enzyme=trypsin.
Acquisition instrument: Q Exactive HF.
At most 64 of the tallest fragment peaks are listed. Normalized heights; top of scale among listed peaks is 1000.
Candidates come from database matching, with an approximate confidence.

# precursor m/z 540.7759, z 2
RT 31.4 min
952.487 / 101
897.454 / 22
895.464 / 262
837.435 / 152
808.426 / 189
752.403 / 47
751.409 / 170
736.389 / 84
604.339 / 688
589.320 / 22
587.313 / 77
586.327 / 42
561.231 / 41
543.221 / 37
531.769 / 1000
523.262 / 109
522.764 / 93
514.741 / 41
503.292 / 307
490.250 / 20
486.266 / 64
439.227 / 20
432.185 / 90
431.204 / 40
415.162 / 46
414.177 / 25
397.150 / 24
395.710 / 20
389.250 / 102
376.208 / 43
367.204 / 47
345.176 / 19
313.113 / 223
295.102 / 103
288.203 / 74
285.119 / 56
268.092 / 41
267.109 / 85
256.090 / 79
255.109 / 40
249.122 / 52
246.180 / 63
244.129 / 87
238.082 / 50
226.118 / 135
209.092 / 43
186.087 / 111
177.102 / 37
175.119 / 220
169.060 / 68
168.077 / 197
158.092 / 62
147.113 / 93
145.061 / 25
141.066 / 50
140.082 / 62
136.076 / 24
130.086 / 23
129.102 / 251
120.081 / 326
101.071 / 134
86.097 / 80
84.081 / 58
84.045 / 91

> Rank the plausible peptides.
QGSGFTNTLR (99%)

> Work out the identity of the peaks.
y1 = 175.119; y2 = 288.203; y3 = 389.250; y4 = 503.292; y5 = 604.339; y6 = 751.409; y6 2+ = 376.208; y7 = 808.426; y8 = 895.464; y9 = 952.487; b2 = 186.087; y4-NH3 = 486.266; y5-H2O = 586.327; y5-NH3 = 587.313; y6-H2O 2+ = 367.204; y7-H2O 2+ = 395.710; y8-H2O 2+ = 439.227; b2-H2O = 168.077; b2-NH3 = 169.060; b3-H2O = 255.109; b3-NH3 = 256.090; b4-NH3 = 313.113; b6-NH3 = 561.231; a1 = 101.071; a2 = 158.092; prec-H2O 2+ = 531.769; internal GS = 145.061; internal FT = 249.122; imm(Q-NH3) = 84.045; imm(L/I) = 86.097; imm(F) = 120.081